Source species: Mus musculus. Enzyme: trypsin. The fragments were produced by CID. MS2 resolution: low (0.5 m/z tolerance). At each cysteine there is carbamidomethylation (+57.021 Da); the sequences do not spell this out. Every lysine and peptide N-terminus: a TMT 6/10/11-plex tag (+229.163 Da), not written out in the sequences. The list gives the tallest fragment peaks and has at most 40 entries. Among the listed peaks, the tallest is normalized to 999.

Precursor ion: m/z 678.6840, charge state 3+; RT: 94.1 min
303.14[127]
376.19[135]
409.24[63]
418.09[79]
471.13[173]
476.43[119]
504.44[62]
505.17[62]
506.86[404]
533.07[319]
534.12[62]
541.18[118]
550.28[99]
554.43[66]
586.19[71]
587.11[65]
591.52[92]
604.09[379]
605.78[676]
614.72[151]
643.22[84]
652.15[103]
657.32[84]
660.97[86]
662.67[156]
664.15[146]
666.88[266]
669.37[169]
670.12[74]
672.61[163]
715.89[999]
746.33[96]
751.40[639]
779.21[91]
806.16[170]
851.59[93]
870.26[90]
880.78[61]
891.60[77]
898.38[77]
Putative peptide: LSVIEVAASEMAADDQR
Match probability: 90%
PTMs: only the fixed ones
Molecular formula: C82[13C]4H145N22[15N]O31S
Calculated mass: 2033.0302 Da
Error: -0.0 ppm
From protein: Protein phosphatase Slingshot homolog 2 (Ssh2, Q5SW75)
Residues: 689-705
Neutral mass: 2033.030 Da
Order not fixed by the main ion series: L1-V6, M11-A12, Q16-R17
Fragment assignments:
b12++: 715.89
b10-H2O++: 605.78
b13++: 751.40
b8++: 506.86
y5: 604.09
y4: 533.07
y7: 806.16
prec-H2O+++: 672.61
b10++: 614.72
y2: 303.14
b9-H2O++: 541.18
b9++: 550.28
b6: 870.26
y3: 418.09
y5-H2O: 586.19
y4 13C: 534.12